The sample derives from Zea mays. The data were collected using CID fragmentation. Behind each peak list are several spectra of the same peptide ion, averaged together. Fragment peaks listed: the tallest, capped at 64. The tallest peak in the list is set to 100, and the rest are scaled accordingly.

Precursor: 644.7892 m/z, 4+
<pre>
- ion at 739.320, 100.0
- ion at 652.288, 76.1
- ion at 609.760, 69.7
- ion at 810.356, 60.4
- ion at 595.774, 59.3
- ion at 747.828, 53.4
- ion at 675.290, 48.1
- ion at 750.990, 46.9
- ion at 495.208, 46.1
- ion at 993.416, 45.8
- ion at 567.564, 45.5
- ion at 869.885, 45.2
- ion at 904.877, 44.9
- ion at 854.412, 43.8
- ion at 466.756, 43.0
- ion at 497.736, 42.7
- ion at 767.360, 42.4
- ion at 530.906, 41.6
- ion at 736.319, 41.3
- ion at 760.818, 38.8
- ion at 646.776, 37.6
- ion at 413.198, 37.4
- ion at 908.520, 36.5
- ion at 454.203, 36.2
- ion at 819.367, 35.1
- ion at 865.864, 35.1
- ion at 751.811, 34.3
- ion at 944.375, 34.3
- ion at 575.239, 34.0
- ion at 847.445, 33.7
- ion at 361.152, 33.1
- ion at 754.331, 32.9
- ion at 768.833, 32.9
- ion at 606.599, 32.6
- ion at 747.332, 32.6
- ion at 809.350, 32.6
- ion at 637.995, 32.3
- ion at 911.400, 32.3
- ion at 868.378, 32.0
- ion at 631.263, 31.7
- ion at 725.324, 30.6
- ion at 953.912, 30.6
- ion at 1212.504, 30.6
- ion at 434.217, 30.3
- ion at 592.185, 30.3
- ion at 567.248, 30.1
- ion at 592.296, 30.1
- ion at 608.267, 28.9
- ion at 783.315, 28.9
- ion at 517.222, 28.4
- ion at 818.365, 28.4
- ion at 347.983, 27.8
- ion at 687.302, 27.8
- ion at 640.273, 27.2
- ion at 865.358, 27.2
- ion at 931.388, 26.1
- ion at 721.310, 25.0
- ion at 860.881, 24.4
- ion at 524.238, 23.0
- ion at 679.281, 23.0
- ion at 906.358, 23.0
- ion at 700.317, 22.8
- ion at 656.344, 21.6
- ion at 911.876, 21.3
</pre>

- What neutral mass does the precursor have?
  2575.128 Da. Working: subtract the proton mass 1.00728 from the m/z, then multiply by 4.

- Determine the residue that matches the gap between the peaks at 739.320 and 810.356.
  The observed gap, 71.036, agrees with the residue mass of alanine (A), 71.037.

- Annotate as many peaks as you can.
  739.32,y7
652.29,y6
810.36,y8
747.83,y14++ isotope
750.99,y21+++
736.32,b7-H2O
454.20,internal-TQHS
361.15,y7-H2O++
754.33,b7
768.83,b14++
747.33,y14++
809.35,b15-H2O++
868.38,y16++
725.32,b13++
953.91,b18-H2O++
434.22,y4
608.27,y17+++
818.37,b15++
640.27,prec-H2O++++
721.31,y7-H2O
524.24,b5
911.88,y17++

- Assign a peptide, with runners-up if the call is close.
  TSHPTTESNQTQHSVMASSMGTEK, confident, 99%

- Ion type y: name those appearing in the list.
  y4, y6, y7, y8, y14, y16, y17 and y21.

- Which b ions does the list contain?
  b5, b7, b13, b14 and b15.

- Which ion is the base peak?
  The annotation at m/z 739.320 is y7, which stands for the last 7 residues (SSMGTEK), charge 1+.

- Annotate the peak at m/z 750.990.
  mz=750.990; ion=y21+++; description=the last 21 residues (PTTESNQTQHSVMASSMGTEK), charge 3+